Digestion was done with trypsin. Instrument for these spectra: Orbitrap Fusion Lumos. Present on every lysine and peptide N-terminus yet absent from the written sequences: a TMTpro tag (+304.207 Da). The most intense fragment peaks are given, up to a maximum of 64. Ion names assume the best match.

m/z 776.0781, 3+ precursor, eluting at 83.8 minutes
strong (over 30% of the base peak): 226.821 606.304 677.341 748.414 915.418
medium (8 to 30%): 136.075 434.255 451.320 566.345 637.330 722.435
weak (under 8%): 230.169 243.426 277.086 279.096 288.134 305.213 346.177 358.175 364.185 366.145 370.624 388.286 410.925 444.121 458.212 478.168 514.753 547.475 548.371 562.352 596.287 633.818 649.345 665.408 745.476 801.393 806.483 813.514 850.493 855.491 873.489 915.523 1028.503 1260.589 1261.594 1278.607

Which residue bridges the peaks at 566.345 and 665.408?
For a gap of 99.063, the match is valine (V), with residue mass 99.068.

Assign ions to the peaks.
136.075 -> imm. Y, 305.213 -> intact tag, 346.177 -> internal IYS-H2O, 364.185 -> internal IYS, 451.320 -> y_1, 566.345 -> y_2, 637.330 -> b_4, 665.408 -> y_3, 722.435 -> y_4, 850.493 -> y_5, 915.418 -> b_6, 1028.503 -> b_7, 1260.589 -> b_9-H2O, 1261.594 -> b_9-H2O+i, 1278.607 -> b_9

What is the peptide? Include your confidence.
SGGMYDIYSVVQGVDK, very strong, 99%

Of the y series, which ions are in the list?
y1, y2, y3, y4 and y5.

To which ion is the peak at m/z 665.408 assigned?
The identity of the m/z 665.408 peak is y_3: the last 3 residues (VDK), charge 1+.